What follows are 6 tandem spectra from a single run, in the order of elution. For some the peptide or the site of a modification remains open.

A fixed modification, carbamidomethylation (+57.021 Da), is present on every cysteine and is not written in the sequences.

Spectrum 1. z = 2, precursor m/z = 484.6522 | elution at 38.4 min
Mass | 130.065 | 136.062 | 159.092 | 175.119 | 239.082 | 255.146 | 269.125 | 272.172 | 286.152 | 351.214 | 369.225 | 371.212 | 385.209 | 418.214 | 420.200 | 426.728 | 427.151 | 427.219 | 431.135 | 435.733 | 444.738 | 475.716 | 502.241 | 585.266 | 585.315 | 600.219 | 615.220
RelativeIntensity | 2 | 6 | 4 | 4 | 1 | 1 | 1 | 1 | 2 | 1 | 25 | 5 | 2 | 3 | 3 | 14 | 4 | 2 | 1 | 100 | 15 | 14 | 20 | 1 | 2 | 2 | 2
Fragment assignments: imm W = 159.092, y3 = 431.135, y5 = 615.220
Likeliest peptide: WS(+79.97)PSHCD
Match probability: 45%
Alternative assignments: none in contention

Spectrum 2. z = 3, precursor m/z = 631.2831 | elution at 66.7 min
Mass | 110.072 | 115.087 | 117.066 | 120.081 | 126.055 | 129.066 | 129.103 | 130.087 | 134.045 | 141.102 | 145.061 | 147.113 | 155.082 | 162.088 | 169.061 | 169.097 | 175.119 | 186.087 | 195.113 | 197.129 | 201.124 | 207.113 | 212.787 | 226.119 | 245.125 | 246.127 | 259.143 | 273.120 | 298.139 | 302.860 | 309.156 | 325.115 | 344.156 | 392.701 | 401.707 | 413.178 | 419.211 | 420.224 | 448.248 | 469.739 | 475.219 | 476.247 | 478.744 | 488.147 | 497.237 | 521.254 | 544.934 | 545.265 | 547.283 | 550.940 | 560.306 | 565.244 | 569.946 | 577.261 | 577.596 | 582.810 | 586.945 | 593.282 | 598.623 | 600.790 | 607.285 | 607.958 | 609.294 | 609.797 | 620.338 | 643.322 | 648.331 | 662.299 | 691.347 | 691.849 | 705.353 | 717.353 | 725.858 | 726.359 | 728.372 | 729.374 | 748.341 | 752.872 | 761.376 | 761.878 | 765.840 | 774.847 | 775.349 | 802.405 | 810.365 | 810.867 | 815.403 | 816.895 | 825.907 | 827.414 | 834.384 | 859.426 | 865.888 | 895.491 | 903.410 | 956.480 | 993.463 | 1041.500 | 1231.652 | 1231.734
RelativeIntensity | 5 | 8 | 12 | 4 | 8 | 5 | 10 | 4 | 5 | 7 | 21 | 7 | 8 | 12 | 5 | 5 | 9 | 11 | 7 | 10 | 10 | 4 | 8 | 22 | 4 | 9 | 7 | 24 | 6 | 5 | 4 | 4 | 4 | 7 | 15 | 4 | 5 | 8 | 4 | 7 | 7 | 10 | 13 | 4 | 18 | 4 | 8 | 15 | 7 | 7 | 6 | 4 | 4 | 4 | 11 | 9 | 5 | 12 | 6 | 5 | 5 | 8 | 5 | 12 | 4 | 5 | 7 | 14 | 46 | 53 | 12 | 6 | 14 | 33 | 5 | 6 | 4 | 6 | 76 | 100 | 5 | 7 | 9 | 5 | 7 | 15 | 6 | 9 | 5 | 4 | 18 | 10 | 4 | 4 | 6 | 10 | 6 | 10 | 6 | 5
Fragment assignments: a2 = 117.066, imm F = 120.081, y1 = 134.045, b2 = 145.061, a3 = 245.125, b3 = 273.120, b4 = 344.156, b5-H3PO4 = 413.178, y4 = 475.219, y9²⁺ = 521.254, p-H3PO4³⁺ = 598.623, y12²⁺ = 691.347, y12²⁺ M+1 = 691.849, y13-H3PO4²⁺ = 725.858, y6 = 728.372, y14-H3PO4²⁺ = 761.376, y14-H3PO4²⁺ M+1 = 761.878, y13-H2O²⁺ = 765.840, y13²⁺ = 774.847, y13²⁺ M+1 = 775.349, y14²⁺ = 810.365, y7 = 815.403, y15-NH3²⁺ = 865.888, y9 = 1041.500
Likeliest peptide: SGQAS(+79.97)PSRPESPRPPFD
Match probability: 99%
Alternative assignments: none in contention
Precursor error: +0.7 ppm
Bonds covered: 9 of 16
Source protein: Dynamin-1 (DNM1, Q05193)
Protein positions: 847-863
Taxon: Homo sapiens
Residues whose order the peaks leave open: S1-G2, P6-R8, P9-E10, P12-R13, P14-F16

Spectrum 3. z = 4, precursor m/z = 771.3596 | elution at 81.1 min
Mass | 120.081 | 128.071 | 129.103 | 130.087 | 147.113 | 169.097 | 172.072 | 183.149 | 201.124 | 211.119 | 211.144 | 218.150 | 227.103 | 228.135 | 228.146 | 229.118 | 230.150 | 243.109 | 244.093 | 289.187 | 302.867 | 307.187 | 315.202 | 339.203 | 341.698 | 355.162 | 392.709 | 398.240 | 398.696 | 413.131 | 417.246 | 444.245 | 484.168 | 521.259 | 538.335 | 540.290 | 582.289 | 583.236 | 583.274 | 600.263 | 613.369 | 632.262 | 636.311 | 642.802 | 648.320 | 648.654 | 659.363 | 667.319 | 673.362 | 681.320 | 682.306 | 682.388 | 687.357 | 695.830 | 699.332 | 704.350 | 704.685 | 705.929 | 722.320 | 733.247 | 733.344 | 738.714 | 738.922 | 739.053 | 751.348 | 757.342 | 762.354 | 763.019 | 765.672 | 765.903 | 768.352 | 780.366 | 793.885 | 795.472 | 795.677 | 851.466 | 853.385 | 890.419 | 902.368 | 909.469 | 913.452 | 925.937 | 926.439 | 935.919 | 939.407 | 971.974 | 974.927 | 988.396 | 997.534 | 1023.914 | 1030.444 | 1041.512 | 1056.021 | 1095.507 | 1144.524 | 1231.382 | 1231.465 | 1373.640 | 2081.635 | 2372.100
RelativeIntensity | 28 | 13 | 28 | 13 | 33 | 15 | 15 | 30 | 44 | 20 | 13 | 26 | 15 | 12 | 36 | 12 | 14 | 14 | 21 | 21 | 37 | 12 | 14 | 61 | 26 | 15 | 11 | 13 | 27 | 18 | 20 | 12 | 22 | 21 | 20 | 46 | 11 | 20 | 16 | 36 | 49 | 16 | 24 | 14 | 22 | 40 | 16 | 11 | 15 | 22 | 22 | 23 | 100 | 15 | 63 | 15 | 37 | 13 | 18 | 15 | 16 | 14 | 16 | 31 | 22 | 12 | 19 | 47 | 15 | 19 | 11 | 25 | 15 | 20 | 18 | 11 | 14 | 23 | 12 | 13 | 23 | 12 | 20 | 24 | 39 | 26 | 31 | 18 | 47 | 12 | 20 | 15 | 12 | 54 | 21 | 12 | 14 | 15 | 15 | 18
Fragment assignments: imm F = 120.081, y1-H2O = 129.103, y1-NH3 = 130.087, y1 = 147.113, y2-NH3 = 201.124, b2-NH3 = 211.119, y2 = 218.150, b2 = 228.146, y3 = 289.187, y6²⁺ = 307.187, y7-H3PO4²⁺ = 341.698, internal PEQ = 355.162, b7²⁺ = 392.709, y8-H3PO4²⁺ = 398.240, y4 = 417.246, b9²⁺ = 521.259, b5 = 540.290, y6 = 613.369, b12-H2O²⁺ = 642.802, a6 = 659.363, y7-H3PO4 = 682.388, b6 = 687.357, y7-H2O = 762.354, y7 = 780.366, y8-H3PO4 = 795.472, b8 = 913.452, b18-H2O²⁺ = 935.919, y10-H3PO4 = 997.534, b9 = 1041.512, y10 = 1095.507, b13 = 1373.640
Likeliest peptide: ARPSQFPEQSSSAQQN(+0.98)GSVSDIS(+79.97)PVQAAK
Match probability: 70%
Alternative assignments: ARPSQFPEQSSSAQQNGSVSDIS(+79.97)PVQAAK via the M+1 peak [15%]
Either deamidation, or the instrument picked a heavier isotope.
Source protein: Kinesin-like protein KIF2A (KIF2A, O00139)
Protein positions: 118-146
Taxon: Homo sapiens

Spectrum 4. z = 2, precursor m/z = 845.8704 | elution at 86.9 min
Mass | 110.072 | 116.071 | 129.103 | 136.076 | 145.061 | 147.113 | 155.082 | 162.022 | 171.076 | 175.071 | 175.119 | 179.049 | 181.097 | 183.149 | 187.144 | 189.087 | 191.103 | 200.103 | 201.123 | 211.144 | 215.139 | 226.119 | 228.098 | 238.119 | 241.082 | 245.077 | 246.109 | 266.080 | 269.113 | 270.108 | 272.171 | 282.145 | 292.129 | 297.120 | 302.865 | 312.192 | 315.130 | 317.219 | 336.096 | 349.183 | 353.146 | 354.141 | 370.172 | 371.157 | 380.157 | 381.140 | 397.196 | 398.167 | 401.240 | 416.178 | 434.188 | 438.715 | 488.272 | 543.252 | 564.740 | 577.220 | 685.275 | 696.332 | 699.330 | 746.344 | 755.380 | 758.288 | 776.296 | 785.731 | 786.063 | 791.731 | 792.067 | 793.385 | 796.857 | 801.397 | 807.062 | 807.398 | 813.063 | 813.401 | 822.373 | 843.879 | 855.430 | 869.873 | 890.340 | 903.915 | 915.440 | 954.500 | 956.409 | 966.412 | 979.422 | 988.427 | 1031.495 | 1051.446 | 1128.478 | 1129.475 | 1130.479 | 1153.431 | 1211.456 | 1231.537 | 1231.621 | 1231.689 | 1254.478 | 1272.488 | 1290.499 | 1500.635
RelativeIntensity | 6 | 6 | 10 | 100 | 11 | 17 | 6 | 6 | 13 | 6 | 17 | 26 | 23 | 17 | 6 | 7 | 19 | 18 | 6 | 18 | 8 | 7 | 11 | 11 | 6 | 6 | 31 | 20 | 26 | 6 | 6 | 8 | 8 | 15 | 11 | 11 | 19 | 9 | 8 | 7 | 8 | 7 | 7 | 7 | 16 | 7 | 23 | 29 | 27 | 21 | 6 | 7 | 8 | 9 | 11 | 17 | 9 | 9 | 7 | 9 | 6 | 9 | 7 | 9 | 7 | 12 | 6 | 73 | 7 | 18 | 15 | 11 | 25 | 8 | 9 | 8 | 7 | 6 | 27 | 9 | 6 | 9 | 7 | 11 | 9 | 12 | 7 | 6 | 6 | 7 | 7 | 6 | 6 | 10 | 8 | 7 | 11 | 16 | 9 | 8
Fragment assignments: imm H = 110.072, y2 = 191.103, y4 = 401.240, y5 = 488.272, b13-H2O²⁺ = 685.275, b7-H2O = 758.288, b7 = 776.296, y8 = 801.397, b8 = 890.340, y9 = 915.440, b12-H2O = 1272.488, b12 = 1290.499, b14 = 1500.635
Likeliest peptide: SHSS(+79.97)PSLNPDTSPITA
Match probability: 45%
Alternative assignments: S(+79.97)HSSPSLNPDTSPITA [10%]; SHS(+79.97)SPSLNPDTSPITA [10%]; SHSSPS(+79.97)LNPDTSPITA [5%]
Localization is not certain.

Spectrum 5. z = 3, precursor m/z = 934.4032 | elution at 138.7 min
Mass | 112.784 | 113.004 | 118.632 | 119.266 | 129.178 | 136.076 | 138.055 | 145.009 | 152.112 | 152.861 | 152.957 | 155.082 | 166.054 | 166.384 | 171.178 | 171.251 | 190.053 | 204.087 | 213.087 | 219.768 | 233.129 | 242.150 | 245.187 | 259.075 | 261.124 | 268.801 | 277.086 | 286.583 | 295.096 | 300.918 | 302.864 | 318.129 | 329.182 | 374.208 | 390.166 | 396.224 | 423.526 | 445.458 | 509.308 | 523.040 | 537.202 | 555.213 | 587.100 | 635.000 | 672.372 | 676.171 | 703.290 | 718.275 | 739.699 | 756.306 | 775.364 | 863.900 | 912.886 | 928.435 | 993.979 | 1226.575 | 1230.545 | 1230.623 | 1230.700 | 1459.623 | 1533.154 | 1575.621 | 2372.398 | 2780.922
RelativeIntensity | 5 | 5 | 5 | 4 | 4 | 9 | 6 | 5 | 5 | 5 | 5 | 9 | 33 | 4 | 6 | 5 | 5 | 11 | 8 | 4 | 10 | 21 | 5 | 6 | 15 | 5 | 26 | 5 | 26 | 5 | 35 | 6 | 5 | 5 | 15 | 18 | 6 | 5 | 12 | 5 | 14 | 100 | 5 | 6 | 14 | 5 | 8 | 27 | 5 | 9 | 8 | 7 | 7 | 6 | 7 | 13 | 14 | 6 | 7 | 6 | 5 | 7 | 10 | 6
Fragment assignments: imm Y = 136.076, internal PG = 155.082, y1 = 166.054, internal YP-CO = 233.129, b2 = 242.150, internal YP = 261.124, y2-H2O = 277.086, y2 = 295.096, internal STE = 318.129, b3 = 329.182, internal IYP = 374.208, internal PYE = 390.166, internal PGLQ = 396.224, internal PGLQI = 509.308, y4-H2O = 537.202, y4 = 555.213, internal PGLQIY = 672.372, y5 = 718.275, b7-H3PO4 = 775.364, y10 = 1226.575, b15 = 1575.621
Likeliest peptide: LQSTEFS(+79.97)PSGSETGSPGLQIYPYEM(+15.99)
Match probability: 45%
Alternative assignments: LQSTEFSPSGSETGS(+79.97)PGLQIYPYEM(+15.99) [15%]; LQSTEFSPSGS(+79.97)ETGSPGLQIYPYEM(+15.99) [10%]; LQSTEFSPSGSET(+79.97)GSPGLQIYPYEM(+15.99) [5%]
Localization is not certain.

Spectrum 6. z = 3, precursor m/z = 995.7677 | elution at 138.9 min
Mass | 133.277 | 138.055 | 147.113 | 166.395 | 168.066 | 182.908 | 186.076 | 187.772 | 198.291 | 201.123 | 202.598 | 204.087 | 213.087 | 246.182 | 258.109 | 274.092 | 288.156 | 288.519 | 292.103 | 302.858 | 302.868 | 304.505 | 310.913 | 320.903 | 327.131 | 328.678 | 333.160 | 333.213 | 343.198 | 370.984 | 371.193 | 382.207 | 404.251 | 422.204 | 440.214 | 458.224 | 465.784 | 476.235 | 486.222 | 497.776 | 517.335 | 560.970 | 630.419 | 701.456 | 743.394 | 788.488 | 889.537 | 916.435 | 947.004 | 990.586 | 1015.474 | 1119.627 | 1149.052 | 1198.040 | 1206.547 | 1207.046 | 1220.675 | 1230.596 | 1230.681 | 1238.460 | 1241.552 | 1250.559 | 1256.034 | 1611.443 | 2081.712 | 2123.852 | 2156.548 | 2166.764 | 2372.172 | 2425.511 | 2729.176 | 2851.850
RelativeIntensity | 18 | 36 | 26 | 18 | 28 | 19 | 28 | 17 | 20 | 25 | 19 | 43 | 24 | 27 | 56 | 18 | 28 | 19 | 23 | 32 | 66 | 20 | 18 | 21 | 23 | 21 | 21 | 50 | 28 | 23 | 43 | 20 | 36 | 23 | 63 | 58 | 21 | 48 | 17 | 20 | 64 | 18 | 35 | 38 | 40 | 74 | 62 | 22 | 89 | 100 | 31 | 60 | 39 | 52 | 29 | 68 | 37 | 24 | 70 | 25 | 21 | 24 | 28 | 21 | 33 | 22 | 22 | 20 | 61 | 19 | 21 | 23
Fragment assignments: y1 = 147.113, y2 = 246.182, b3-H2O = 258.109, internal SSL = 288.156, y3 = 333.213, b4-H2O = 371.193, internal PGLN = 382.207, y4 = 404.251, b5-H2O = 458.224, b5 = 476.235, y5 = 517.335, y6 = 630.419, y7 = 701.456, b8 = 743.394, y8 = 788.488, y9 = 889.537, y10 = 990.586, y11 = 1119.627, y24-H3PO4²⁺ = 1206.547, y24-H3PO4²⁺ M+1 = 1207.046, y12 = 1220.675
Likeliest peptide: TSSLSPGLNT(+79.97)S(+79.97)N(+0.98)GDGSETETTSAILASVK
Match probability: 80%
Alternative assignments: TSSLSPGLN(+0.98)T(+79.97)S(+79.97)NGDGSETETTSAILASVK [10%]
Source protein: Catenin delta-2 (CTNND2, Q9UQB3)
Protein positions: 28-56
Taxon: Homo sapiens

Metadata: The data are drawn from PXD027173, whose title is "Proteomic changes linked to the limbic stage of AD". Species sampled: Homo sapiens. Proteolysis was carried out with trypsin. The peptide ions were fragmented by HCD; the mass spectrometer was Q Exactive HF.